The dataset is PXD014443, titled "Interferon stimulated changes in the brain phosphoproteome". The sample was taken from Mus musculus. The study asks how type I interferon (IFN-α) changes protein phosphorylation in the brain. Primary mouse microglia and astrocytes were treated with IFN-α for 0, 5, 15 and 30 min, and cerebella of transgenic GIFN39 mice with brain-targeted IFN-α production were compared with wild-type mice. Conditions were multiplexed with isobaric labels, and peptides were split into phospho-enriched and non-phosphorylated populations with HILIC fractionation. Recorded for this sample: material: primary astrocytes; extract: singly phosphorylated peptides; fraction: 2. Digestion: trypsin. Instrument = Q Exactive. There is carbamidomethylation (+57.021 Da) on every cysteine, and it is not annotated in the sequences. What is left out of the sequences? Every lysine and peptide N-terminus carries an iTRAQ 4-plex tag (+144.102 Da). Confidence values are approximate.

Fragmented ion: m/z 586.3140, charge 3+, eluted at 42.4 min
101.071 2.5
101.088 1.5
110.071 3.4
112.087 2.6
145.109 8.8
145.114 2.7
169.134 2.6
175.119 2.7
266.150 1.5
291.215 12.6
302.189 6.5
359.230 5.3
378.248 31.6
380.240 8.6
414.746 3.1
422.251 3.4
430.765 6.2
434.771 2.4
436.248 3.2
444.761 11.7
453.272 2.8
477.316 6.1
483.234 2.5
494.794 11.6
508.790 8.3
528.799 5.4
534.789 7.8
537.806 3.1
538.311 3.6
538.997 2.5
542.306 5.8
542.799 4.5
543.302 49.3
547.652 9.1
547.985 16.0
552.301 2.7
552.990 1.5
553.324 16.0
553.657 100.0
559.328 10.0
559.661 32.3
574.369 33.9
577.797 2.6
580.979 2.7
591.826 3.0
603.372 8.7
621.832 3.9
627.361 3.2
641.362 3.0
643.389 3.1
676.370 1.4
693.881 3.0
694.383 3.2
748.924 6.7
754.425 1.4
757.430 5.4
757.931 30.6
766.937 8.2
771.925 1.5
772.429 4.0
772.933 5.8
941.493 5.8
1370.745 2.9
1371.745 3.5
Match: KADREQS[Phospho]PVSK
Conf.: confident, 99%
Formula: C63[13C]9H126N20[15N]3O25P
Cleavages seen: 8 of 10
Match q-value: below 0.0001
From protein: Peptidyl-prolyl cis-trans isomerase G (Ppig, A2AR02)
Taxon: Mus musculus
Order not fixed by the main ion series: K1-D3
Assigned peaks:
imm. Q: 101.071
imm. R-NH3: 112.087
tag ion: 145.109
y1: 291.215
b3^2: 302.189
y2: 378.248
b4^2: 380.240
b5-NH3^2: 436.248
b5^2: 444.761
y3: 477.316
b6^2: 508.790
y8-H3PO4^2: 528.799
b7-H3PO4^2: 543.302
parent-H3PO4^3: 553.657
y4: 574.369
b8-H3PO4^2: 591.826
b3: 603.372
y10-H3PO4^2: 621.832
b9-H3PO4^2: 641.362
y5-H3PO4: 643.389